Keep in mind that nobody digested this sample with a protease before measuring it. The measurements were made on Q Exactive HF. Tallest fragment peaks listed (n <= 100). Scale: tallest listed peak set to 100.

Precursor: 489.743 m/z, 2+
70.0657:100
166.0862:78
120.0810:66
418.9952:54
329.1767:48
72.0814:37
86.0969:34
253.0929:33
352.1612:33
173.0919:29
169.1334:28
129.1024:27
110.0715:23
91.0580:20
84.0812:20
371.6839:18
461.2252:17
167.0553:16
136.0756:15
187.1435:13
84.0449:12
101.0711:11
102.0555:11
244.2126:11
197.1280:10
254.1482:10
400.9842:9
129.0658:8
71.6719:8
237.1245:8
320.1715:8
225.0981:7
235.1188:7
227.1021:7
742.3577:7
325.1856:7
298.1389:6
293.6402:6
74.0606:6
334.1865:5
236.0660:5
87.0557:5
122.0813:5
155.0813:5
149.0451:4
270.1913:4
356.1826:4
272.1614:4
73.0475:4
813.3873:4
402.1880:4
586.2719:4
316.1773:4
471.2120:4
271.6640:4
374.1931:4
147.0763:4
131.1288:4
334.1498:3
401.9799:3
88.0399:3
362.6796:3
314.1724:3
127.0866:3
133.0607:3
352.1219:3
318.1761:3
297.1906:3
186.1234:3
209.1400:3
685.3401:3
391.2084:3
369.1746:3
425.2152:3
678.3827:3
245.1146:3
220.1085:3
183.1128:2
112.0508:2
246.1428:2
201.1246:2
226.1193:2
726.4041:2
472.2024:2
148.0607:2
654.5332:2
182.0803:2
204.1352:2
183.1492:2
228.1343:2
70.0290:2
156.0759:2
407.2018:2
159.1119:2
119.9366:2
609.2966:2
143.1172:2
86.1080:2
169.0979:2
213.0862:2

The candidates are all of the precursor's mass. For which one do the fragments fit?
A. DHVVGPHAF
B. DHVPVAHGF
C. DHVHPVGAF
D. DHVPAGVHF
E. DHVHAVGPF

Answer C: DHVHPVGAF. Compare the matched b and y ions: 11 for A, 7 for B, 14 for C, 7 for D and 8 for E.

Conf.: high, 99%
Fragment assignments:
  166.0862 y1
  237.1245 y2
  314.1724 y6²⁺
  726.4041 y7
  253.0929 b2
  352.1612 b3
  245.1146 b4²⁺
  586.2719 b5
  293.6402 b5²⁺
  685.3401 b6
  742.3577 b7
  371.6839 b7²⁺
  813.3873 b8
  407.2018 b8²⁺
  334.1498 b3-H2O
  471.2120 b4-H2O
  362.6796 b7-H2O²⁺
  88.0399 a1
  225.0981 a2
  101.0711 int(GA-CO)
  129.0658 int(GA)
  169.1334 int(PV-CO)
  197.1280 int(PV)
  228.1343 int(VGA)
  235.1188 int(HP)
  254.1482 int(PVG)
  325.1856 int(PVGA)
  334.1865 int(VHP)
  374.1931 int(HVH)
  391.2084 int(HPVG)
  70.0657 immonium P
  72.0814 immonium V
  110.0715 immonium H
  120.0810 immonium F